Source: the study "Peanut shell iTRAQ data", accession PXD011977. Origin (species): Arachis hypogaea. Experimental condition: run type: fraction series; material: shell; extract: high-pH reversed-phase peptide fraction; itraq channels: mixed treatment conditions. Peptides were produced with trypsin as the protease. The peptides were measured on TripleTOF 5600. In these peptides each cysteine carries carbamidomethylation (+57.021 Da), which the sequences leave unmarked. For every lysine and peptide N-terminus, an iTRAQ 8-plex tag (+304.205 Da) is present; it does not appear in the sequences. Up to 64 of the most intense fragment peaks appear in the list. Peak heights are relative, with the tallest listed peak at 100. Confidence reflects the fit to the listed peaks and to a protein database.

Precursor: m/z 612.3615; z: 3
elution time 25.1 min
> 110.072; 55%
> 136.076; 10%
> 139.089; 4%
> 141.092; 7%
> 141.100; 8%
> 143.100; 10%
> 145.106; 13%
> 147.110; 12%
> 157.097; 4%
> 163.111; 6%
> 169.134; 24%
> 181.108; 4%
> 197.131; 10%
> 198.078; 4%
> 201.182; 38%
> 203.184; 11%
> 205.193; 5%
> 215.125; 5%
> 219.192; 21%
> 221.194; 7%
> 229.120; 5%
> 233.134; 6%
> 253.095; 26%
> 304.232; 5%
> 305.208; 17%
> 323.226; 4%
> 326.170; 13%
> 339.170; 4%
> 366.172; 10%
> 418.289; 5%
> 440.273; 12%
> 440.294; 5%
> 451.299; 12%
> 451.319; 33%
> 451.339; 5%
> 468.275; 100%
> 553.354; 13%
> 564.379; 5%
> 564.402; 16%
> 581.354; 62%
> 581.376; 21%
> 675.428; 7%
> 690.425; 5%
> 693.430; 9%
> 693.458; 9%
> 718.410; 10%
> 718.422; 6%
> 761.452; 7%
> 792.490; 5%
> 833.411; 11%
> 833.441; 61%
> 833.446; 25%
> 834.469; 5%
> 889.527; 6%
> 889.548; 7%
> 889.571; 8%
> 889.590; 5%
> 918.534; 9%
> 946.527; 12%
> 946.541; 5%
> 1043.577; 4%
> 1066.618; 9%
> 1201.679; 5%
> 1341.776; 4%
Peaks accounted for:
| m/z | ion |
|---|---|
| 451.319 | y1 |
| 564.402 | y2 |
| 693.458 | y3 |
| 889.571 | y5 |
| 468.275 | b1 |
| 581.354 | b2 |
| 718.422 | b3 |
| 833.446 | b4 |
| 946.527 | b5 |
| 1043.577 | b6 |
| 675.428 | y3-H2O |
| 440.273 | a1 |
| 553.354 | a2 |
| 690.425 | a3 |
| 918.534 | a5 |
| 229.120 | DL internal |
| 253.095 | HD internal |
| 326.170 | DLP internal |
| 110.072 | immonium H |
| 136.076 | immonium Y |
Possible peptides:
1. YLHDLPVEIK (prob. 99%)
Mods: only the fixed ones
Cleavages seen: 9 of 9
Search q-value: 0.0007
Stretches of unproven order: none